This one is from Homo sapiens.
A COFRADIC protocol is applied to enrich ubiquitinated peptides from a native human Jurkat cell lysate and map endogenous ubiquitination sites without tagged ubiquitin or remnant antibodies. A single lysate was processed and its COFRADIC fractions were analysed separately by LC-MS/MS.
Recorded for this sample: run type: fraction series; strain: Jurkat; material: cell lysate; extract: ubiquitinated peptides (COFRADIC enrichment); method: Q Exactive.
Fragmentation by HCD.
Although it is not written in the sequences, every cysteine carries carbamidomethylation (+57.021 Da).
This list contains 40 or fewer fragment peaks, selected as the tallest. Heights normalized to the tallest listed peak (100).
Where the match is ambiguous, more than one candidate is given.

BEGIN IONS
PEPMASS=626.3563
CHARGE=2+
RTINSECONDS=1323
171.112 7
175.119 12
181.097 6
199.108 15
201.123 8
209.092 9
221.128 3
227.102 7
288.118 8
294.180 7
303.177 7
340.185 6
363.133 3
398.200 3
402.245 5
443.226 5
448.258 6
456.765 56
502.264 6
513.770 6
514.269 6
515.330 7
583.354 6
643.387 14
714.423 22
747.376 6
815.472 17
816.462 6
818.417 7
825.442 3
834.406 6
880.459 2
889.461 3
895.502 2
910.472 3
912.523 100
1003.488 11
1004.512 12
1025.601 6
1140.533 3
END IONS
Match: EPIPTAQLVQR
Reliability: very strong, 99%
Modified residues: none
Elemental formula: C55H94N16O17
Mass error: -0.2 ppm
Cleavages seen: 9 of 10
From protein: Proteasome subunit alpha type-2 (PSMA2, P25787)
Residues: 103-113
Species: Homo sapiens
Measured neutral mass: 1250.698 Da
Annotation: 175.119 -> y1, 303.177 -> y2, 402.245 -> y3, 515.330 -> y4, 643.387 -> y5, 714.423 -> y6, 815.472 -> y7, 912.523 -> y8, 456.765 -> y8++, 1025.601 -> y9, 227.102 -> b2, 340.185 -> b3, 895.502 -> y8-NH3, 209.092 -> b2-H2O, 199.108 -> a2, 398.200 -> int PTAQ